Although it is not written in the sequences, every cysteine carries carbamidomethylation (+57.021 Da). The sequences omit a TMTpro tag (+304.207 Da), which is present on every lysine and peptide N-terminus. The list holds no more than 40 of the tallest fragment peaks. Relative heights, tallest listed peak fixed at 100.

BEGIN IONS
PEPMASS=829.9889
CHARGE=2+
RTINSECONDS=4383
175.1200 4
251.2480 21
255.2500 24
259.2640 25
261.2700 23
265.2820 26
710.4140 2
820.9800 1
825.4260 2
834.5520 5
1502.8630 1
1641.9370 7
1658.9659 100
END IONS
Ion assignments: [(175.12, "y1 +R"), (834.55, "y5"), (710.41, "b3 +ELY"), (825.43, "b4 +D"), (820.98, "precursor-H2O++"), (1658.97, "precursor")]
Top hit: ELYDAGVKR (confidence 90%)
Mods: only the fixed ones
Formula: C62[13C]14H125N15[15N]4O21
Theoretical neutral mass: 1657.9649 Da
Intensity explained: 47%
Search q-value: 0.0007
Precursor neutral mass: 1657.963 Da

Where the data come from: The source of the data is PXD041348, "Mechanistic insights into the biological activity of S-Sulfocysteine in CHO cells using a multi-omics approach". The sample was obtained from Cricetulus griseus. The sample: run type: fraction series; strain: CHO-K1 GS; material: cells; extract: tryptic peptides, high pH reversed-phase fraction; fraction: fraction 2. Peptides were produced with trypsin as the protease. Which instrument? timsTOF Pro.